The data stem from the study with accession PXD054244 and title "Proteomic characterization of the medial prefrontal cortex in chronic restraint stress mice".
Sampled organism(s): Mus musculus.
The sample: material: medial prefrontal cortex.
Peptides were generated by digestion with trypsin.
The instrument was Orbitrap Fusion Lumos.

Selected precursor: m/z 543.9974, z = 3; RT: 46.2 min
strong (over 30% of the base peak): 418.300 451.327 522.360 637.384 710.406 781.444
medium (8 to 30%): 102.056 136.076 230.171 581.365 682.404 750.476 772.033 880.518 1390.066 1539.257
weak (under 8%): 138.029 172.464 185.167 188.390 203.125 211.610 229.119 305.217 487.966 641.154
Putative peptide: [TMTpro]-LYEAVIDAK[TMTpro]
Confidence: 0.99
Mods: a TMTpro tag on the N-terminus and a TMTpro tag on K9; Precursor error: +4.2 ppm; Explained intensity: 84%; Bond coverage: 8 of 8; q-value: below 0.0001; Protein match: DmX-like protein 1 (Dmxl1, Q6PNC0); Protein positions: 770-778; Precursor neutral mass: 1628.970 Da; Order not shown by the fragments: none
Peaks accounted for:
* 710.41 = b3
* 781.44 = b4
* 637.38 = y3
* 522.36 = y2
* 418.30 = b1
* 451.33 = y1
* 880.52 = b5
* 581.37 = b2
* 750.48 = y4
* 682.40 = a3
* 102.06 = immonium E
* 136.08 = immonium Y
* 229.12 = int(ID)
* 305.22 = cleaved tag